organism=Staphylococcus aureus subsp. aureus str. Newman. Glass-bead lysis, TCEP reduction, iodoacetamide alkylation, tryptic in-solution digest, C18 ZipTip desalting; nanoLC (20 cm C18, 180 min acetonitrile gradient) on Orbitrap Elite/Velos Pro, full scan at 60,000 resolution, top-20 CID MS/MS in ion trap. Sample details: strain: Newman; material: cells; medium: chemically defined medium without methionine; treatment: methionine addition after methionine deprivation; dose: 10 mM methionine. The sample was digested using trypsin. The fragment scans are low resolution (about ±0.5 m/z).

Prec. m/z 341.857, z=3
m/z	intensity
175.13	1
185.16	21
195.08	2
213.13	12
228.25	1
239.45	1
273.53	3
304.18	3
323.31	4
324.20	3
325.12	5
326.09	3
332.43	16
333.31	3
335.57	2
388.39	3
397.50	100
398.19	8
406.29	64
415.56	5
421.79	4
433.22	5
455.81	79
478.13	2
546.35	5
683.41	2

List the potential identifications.
IVQHLEER
Conf.: confident

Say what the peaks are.
175.13 (y1), 185.16 (a2), 213.13 (b2), 304.18 (y2), 323.31 (b3-H2O), 406.29 (y6²⁺), 433.22 (y3), 455.81 (y7²⁺), 546.35 (y4), 683.41 (y5)

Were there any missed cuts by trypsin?
Missed cleavages: none.

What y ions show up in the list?
y1, y2, y3, y4, y5, y6 and y7.

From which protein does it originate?
Uncharacterized protein SAV0385 (SAV0385, P60854), residues 20 to 27.